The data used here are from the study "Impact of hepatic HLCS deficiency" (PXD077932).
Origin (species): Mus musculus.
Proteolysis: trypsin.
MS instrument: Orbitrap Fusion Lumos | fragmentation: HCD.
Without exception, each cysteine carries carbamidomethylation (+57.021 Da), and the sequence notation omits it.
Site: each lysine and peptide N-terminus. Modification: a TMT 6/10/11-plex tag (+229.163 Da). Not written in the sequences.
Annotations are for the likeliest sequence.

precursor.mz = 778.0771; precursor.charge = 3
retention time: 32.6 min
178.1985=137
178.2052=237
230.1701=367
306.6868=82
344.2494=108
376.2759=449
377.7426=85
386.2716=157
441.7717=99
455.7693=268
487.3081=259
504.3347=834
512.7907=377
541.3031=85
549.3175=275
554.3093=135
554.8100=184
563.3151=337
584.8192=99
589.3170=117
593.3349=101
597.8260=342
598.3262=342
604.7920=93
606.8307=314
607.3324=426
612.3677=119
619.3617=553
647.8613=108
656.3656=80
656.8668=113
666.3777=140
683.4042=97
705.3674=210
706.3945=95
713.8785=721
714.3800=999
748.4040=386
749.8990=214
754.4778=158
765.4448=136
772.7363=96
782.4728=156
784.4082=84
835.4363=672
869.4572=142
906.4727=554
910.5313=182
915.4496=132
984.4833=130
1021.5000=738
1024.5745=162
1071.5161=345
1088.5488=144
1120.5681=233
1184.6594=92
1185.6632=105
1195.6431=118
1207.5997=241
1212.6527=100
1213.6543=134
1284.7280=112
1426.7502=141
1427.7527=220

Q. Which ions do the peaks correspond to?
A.
376.2759 → y1
504.3347 → y2
619.3617 → y3
748.4040 → y4
835.4363 → y5
906.4727 → y6
1021.5000 → y7
1120.5681 → y8
1207.5997 → y9
386.2716 → b1
612.3677 → b3
306.6868 → b3^2+
683.4042 → b4
782.4728 → b5
910.5313 → b6
455.7693 → b6^2+
1024.5745 → b7
512.7907 → b7^2+
563.3151 → b8^2+
1212.6527 → b9
606.8307 → b9^2+
656.3656 → b10^2+
1426.7502 → b11
713.8785 → b11^2+
487.3081 → y2-NH3
666.3777 → b4-NH3
765.4448 → b5-NH3
554.3093 → b8-H2O^2+
597.8260 → b9-H2O^2+
705.3674 → b11-NH3^2+
754.4778 → a5
1184.6594 → a9
230.1701 → tag ion
554.8100 → b8-H2O^2+ isotope
598.3262 → b9-H2O^2+ isotope
607.3324 → b9^2+ isotope
656.8668 → b10^2+ isotope
714.3800 → b11^2+ isotope
1185.6632 → a9 isotope
1213.6543 → b9 isotope
1427.7527 → b11 isotope

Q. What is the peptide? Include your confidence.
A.
1. RPEAVQNTSVDASEDQK	99%

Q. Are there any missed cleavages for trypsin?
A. None present.